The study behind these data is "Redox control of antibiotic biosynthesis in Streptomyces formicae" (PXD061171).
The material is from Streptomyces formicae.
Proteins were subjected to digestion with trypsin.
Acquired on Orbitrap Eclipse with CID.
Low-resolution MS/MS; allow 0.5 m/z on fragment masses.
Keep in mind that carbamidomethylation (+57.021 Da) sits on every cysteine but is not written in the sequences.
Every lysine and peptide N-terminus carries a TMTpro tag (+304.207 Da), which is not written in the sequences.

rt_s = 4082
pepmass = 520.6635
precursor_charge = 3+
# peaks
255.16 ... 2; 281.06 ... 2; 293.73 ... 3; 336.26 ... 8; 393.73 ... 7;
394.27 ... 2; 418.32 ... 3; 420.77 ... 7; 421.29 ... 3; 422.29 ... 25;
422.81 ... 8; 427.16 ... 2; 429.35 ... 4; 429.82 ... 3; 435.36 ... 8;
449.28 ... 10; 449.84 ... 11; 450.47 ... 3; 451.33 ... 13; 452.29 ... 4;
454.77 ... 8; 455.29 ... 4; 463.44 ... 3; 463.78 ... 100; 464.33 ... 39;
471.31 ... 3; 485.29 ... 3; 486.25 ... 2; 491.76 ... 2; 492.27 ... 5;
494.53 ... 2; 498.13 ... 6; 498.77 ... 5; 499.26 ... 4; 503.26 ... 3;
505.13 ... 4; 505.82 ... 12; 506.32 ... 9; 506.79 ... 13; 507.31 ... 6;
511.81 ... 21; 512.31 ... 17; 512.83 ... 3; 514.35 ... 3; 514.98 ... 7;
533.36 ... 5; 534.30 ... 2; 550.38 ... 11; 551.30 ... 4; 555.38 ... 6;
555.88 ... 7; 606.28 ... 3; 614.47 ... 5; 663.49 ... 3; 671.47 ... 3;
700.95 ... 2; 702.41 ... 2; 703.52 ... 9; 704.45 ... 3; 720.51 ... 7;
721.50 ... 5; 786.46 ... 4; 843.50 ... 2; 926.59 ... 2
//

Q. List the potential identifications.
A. IDVAHGLVK (confidence 99%)

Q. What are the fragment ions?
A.
* 418.32 = b1
* 429.35 = y5^2
* 449.28 = b6^2
* 451.33 = y1
* 452.29 = y1 iso1
* 464.33 = y6^2
* 505.82 = b7^2
* 514.35 = y7^2
* 550.38 = y2
* 551.30 = y2 iso1
* 555.38 = b8^2
* 614.47 = b3-H2O
* 663.49 = y3
* 703.52 = b4
* 704.45 = b4 iso1
* 720.51 = y4

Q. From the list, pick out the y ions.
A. y1, y2, y3, y4, y5, y6 and y7.

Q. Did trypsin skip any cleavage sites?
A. The peptide contains none.

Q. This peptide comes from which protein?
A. Alpha-glucosidase (KY5_2226, A0A291Q728), residues 216 to 224.